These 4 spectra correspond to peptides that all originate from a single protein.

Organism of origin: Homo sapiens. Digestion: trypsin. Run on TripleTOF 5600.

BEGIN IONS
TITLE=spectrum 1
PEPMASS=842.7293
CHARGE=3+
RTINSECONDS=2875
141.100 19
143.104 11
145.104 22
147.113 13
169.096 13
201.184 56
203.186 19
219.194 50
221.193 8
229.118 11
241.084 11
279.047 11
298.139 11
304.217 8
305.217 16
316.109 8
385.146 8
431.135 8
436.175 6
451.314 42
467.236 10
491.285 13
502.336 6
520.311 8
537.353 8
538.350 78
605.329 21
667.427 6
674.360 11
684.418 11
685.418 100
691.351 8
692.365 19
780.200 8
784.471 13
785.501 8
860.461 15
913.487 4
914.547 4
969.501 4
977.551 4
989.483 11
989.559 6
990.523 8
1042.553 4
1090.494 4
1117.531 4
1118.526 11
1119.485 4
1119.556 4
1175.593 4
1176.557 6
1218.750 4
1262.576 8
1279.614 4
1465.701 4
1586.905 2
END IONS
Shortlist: {"[+304.2054]-WNSPAEEGSSDC[+45.9877]EVFSK[+304.2054]": "99%"}
What each peak is: y1 = 451.314, y2 = 538.350, y3 = 685.418, y4 = 784.471, b1 = 491.285, b2 = 605.329, b3 = 692.365, b5 = 860.461, b6 = 989.483, b7 = 1118.526, b9 = 1262.576, b3-H2O = 674.360, int(PA-CO) = 141.100, int(PA) = 169.096, int(EV) = 229.118, int(PAE) = 298.139, int(EEG) = 316.109

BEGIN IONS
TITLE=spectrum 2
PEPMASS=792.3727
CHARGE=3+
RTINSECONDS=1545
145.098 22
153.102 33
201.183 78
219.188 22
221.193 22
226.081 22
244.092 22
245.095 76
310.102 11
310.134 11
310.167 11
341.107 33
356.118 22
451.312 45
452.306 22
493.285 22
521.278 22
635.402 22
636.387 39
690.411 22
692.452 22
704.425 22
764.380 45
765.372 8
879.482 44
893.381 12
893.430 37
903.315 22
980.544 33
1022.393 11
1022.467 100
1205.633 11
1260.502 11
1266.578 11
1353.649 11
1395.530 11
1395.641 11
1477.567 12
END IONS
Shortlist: {"[+304.2054]-SEENEEPM[+15.9949]ETDQNAK[+304.2054]": "99%"}
What each peak is: y1 = 451.312, y3 = 636.387, y5 = 879.482, y6 = 980.544, y9 = 1353.649, b2 = 521.278, b4 = 764.380, b5 = 893.430, b6 = 1022.467, a2 = 493.285

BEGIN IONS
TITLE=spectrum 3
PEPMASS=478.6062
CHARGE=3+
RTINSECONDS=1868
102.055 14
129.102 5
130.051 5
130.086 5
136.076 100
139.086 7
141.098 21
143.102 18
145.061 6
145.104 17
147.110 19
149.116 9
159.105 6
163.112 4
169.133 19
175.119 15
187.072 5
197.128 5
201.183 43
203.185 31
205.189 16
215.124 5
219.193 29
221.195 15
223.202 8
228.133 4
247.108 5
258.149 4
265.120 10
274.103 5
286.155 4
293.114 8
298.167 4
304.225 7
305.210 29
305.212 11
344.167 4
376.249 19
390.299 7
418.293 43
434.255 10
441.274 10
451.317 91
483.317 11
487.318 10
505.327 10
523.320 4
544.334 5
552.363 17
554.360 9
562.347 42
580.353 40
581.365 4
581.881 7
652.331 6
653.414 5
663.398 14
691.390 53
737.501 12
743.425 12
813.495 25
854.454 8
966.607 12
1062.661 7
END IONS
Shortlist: {"[+304.2054]-LSGEYEK[+304.2054]": "99%"}
What each peak is: y1 = 451.317, y2 = 580.353, y3 = 743.425, b1 = 418.293, b2 = 505.327, b3 = 562.347, b4 = 691.390, b5 = 854.454, b2-H2O = 487.318, b3-H2O = 544.334, a1 = 390.299, a4 = 663.398, int(SG) = 145.061, int(GE) = 187.072, int(SGE) = 274.103, int(EY) = 293.114, E immonium = 102.055, Y immonium = 136.076, tag ion = 305.212

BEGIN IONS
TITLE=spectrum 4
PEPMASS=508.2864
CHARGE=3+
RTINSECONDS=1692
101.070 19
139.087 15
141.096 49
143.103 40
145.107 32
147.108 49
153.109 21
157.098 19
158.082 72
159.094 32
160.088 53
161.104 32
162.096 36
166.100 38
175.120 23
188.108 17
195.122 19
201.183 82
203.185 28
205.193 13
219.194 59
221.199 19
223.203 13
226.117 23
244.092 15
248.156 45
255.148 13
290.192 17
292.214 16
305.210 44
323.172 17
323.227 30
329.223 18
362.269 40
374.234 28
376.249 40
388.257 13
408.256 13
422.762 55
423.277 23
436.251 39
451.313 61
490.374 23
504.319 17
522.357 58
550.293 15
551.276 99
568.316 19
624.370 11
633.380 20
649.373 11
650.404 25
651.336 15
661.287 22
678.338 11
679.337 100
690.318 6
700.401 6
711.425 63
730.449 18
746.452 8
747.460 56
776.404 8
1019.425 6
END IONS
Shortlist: {"[+304.2054]-MDQPPQAK[+304.2054]": "99%"}
What each peak is: y1 = 451.313, y2 = 522.357, y3 = 650.404, y4 = 747.460, y4^2+ = 374.234, y5^2+ = 422.762, b1 = 436.251, b2 = 551.276, b3 = 679.337, b4 = 776.404, y3-NH3 = 633.380, y4-NH3 = 730.449, a1 = 408.256, a3 = 651.336, int(QPP) = 323.172, Q immonium = 101.070, tag ion = 305.210

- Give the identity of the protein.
  Heat shock 70 kDa protein 4 (HSPA4, P34932).

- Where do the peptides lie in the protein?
  WNSPAEEGSSDCEVFSK (406-422), SEENEEPMETDQNAK (503-517), MDQPPQAK (561-568), LSGEYEK (632-638).

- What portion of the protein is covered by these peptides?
  The coverage comes to 47 of 840 residues, or 6%.